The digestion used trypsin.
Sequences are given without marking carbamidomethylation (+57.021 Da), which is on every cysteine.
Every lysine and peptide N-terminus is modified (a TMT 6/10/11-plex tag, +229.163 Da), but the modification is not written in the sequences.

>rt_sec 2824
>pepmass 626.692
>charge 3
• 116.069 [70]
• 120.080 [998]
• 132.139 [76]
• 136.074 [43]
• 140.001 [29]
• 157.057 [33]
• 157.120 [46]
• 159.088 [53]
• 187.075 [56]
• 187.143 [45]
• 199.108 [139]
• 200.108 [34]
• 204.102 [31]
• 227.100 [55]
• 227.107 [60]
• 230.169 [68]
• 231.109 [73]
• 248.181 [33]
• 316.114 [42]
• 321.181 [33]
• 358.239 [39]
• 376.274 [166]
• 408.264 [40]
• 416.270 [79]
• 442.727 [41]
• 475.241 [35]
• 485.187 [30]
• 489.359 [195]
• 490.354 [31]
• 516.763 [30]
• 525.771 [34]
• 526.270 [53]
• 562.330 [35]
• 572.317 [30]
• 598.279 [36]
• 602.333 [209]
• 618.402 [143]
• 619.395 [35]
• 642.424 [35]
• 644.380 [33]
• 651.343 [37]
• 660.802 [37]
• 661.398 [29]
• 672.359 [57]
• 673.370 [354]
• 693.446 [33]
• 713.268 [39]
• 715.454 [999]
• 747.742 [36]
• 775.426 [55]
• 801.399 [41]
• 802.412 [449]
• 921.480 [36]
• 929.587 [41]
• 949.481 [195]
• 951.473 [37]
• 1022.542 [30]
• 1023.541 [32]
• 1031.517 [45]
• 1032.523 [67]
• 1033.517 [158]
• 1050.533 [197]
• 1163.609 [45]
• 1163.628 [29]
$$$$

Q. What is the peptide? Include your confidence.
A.
- SVADAEFTIPEIK (99%)

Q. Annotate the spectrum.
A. imm(F) = 120.080 | int(PE-CO) = 199.108 | int(PE) = 227.100 | cleaved tag = 230.169 | int(DAE) = 316.114 | y1 = 376.274 | b2 = 416.270 | y2 = 489.359 | b4 = 602.333 | y3 = 618.402 | b5 = 673.370 | y4 = 715.454 | b6 = 802.412 | a7 = 921.480 | y6 = 929.587 | b7 = 949.481 | b8-H2O = 1032.523 | b8 = 1050.533 | b9 = 1163.609